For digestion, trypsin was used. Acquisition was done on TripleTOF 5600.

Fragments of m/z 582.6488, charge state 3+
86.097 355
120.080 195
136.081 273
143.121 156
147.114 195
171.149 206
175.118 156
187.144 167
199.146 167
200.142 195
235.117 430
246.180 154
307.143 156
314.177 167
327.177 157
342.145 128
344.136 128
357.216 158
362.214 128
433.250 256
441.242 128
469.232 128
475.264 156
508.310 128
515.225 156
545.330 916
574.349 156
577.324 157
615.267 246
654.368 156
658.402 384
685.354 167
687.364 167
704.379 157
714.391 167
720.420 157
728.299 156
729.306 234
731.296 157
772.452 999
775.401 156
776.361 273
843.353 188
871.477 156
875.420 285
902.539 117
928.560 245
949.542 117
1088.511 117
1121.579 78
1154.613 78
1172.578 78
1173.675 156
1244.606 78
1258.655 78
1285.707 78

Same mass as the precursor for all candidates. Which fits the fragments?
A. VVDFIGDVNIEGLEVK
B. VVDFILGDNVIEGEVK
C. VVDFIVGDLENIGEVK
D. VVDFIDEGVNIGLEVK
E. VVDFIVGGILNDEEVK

Answer: D, VVDFIDEGVNIGLEVK. The b and y ions that match come to 7 for A, 5 for B, 6 for C, 12 for D and 5 for E.

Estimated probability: 0.99
Fragment annotation: 86.097 [immonium L/I] | 120.080 [immonium F] | 147.114 [y1] | 171.149 [a2] | 199.146 [b2] | 246.180 [y2] | 314.177 [b3] | 357.216 [y3-H2O] | 545.330 [y5] | 658.402 [y6] | 772.452 [y7] | 875.420 [b8] | 928.560 [y9] | 1088.511 [b10] | 1154.613 [y11-H2O] | 1258.655 [b12] | 1285.707 [y12]